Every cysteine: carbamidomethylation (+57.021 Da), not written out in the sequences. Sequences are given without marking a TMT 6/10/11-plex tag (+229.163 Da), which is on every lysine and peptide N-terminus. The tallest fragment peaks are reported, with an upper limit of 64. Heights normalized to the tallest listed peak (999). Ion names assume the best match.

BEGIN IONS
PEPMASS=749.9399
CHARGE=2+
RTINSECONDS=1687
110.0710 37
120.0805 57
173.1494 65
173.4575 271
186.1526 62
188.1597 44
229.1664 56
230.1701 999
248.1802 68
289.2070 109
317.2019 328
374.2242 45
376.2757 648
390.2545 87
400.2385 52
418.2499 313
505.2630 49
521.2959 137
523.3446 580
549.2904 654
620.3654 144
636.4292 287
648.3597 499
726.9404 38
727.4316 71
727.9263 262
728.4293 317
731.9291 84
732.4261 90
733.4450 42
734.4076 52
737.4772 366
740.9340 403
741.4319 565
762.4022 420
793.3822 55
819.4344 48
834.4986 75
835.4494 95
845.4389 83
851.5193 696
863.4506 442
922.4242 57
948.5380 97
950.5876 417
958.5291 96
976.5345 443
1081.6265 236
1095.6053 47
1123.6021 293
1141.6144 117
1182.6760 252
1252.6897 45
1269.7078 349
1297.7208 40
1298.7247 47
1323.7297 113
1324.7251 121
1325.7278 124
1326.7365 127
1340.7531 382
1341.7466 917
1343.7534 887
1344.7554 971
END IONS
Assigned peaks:
- y1, 376.2757
- y2, 523.3446
- y3, 636.4292
- y4, 737.4772
- y5, 851.5193
- y6, 950.5876
- y7, 1081.6265
- y8, 1182.6760
- b1, 317.2019
- b2, 418.2499
- b3, 549.2904
- b4, 648.3597
- b5, 762.4022
- b6, 863.4506
- b7, 976.5345
- b8, 1123.6021
- y5-NH3, 834.4986
- b2-H2O, 400.2385
- b6-H2O, 845.4389
- b7-H2O, 958.5291
- a1, 289.2070
- a2, 390.2545
- a3, 521.2959
- a4, 620.3654
- a5, 734.4076
- a6, 835.4494
- a7, 948.5380
- a8, 1095.6053
- precursor-H2O++, 740.9340
- precursor-NH3++, 741.4319
- imm F, 120.0805
- tag ion, 230.1701
Top hit: STMVNTLFK
Match probability: 0.99
Alternatives: none found
Mods: only the fixed ones | Calculated mass: 1497.8631 Da | Mass error: +1.4 ppm | Cleavages seen: 8 of 8 | Organism: Homo sapiens | Measured neutral mass: 1497.865 Da | Residues the ladder does not order: none

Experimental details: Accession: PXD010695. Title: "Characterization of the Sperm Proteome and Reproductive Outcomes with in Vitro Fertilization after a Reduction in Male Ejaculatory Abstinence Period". Species: Homo sapiens. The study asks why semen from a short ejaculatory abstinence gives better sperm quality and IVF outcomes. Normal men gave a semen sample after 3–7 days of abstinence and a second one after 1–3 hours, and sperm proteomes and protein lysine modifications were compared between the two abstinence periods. Sample conditions: material: sperm from semen; clinical group: normal. Digested with trypsin. The fragmentation method was HCD, and the measurements were made on Orbitrap Fusion.